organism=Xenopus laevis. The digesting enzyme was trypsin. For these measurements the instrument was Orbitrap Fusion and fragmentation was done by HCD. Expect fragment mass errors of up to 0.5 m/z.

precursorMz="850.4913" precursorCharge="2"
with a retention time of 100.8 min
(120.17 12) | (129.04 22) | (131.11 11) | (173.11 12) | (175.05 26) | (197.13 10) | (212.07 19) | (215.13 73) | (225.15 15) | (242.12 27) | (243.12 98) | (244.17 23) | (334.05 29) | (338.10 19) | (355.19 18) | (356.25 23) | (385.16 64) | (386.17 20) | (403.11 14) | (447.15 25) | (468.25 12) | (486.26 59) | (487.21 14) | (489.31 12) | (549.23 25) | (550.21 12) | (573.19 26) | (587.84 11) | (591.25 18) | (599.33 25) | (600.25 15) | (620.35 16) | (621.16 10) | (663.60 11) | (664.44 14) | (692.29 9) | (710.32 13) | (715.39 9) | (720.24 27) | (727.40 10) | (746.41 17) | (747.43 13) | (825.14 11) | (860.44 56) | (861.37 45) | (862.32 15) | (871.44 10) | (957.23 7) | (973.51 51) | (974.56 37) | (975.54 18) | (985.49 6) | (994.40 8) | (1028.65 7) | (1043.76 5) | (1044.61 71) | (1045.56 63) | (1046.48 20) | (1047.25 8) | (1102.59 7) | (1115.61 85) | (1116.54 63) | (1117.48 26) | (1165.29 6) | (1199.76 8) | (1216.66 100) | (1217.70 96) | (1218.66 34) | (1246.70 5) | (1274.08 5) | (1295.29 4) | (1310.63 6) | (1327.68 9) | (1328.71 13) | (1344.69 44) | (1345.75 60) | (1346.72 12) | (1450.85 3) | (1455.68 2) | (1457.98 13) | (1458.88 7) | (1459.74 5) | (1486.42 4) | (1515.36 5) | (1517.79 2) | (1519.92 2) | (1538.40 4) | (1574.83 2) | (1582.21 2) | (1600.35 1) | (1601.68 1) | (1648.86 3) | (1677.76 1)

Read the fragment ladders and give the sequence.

Precursor at m/z 850.4913 and 2+, hence neutral mass 1698.968 Da.

y-ion series, C-terminus onward, starting at 19.018 (water plus a proton):
y1 175.05: +156.03 = R
y3 385.16: +210.11 = a mass that would fit L/I + P
y4 486.26: +101.10 = T
y5 599.33: +113.07 = L/I
y6 746.41: +147.08 = F
y7 860.44: +114.03 = N
y8 973.51: +113.07 = L/I
y9 1044.61: +71.10 = A
y10 1115.61: +71.00 = A
y11 1216.66: +101.05 = T
y12 1344.69: +128.03 = K/Q
What remains between the final y ion and the whole peptide (MH+)? 355.29 = an unread stretch

From a start of one proton (1.007), the b ions read from the N-terminal end:
b2 243.12: +242.11 = a mass that would fit E + L/I, or K/Q + N
b3 356.25: +113.13 = L/I
b? 727.40: +371.15 = an unread stretch

Putting the steps together: <242.11>L(K/Q)TAALNFLT<210.11>R. This is not a full sequence. L is written for L/I.

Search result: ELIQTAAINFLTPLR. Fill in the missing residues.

242.11 = EL (calculated 242.127)
210.11 = PL (calculated 210.137)
Whole peptide: calculated 1698.967 Da, measured 1698.968.

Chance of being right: 99%
Peak assignments: 120.17 [immonium F] | 175.05 [y1] | 215.13 [a2] | 225.15 [b2-H2O] | 243.12 [b2] | 338.10 [b3-H2O] | 356.25 [b3] | 385.16 [y3] | 386.17 [y3 M+1] | 468.25 [y4-H2O] | 486.26 [y4] | 487.21 [y4 M+1] | 549.23 [y10-H2O^2+] | 599.33 [y5] | 710.32 [b7-NH3] | 727.40 [b7] | 746.41 [y6] | 860.44 [y7] | 973.51 [y8] | 974.56 [y8 M+1] | 1044.61 [y9] | 1115.61 [y10] | 1116.54 [y10 M+1] | 1216.66 [y11] | 1217.70 [y11 M+1] | 1327.68 [y12-NH3] | 1344.69 [y12]